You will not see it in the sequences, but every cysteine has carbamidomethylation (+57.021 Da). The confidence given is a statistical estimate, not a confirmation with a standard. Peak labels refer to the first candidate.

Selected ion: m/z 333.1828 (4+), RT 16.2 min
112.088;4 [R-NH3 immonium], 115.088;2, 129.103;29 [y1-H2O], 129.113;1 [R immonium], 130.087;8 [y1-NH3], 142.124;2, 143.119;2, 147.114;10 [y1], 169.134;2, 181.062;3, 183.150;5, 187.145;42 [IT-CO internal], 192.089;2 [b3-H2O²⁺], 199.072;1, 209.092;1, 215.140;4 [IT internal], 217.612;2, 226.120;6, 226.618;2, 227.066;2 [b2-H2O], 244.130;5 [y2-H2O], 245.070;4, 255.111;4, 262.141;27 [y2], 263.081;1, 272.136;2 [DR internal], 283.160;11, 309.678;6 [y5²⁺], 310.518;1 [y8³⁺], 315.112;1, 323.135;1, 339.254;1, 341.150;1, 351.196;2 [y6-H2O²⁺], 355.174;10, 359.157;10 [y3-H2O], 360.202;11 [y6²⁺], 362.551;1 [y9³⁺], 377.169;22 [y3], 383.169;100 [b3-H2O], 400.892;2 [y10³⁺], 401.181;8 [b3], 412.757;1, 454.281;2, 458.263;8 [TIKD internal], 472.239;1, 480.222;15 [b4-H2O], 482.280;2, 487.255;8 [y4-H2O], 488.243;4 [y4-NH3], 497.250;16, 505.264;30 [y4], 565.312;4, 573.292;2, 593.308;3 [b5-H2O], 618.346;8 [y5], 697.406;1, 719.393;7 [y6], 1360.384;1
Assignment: EDRPITIKDDK
ID confidence: 0.99
Mods: none
Formula: C56H96N16O21
Calculated monoisotopic mass: 1328.6936 Da
Matched intensity: 80%
Bond coverage: 9 of 10
Source protein: Vacuolar protein sorting-associated protein 28 homolog (VPS28, Q9UK41)
Location: 112-122
Protein's organism: Homo sapiens
Precursor neutral mass: 1328.702 Da
Residues the ladder does not order: P4-I5

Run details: Organism(s): Homo sapiens. The enzyme used for digestion was trypsin. Fragmented using HCD.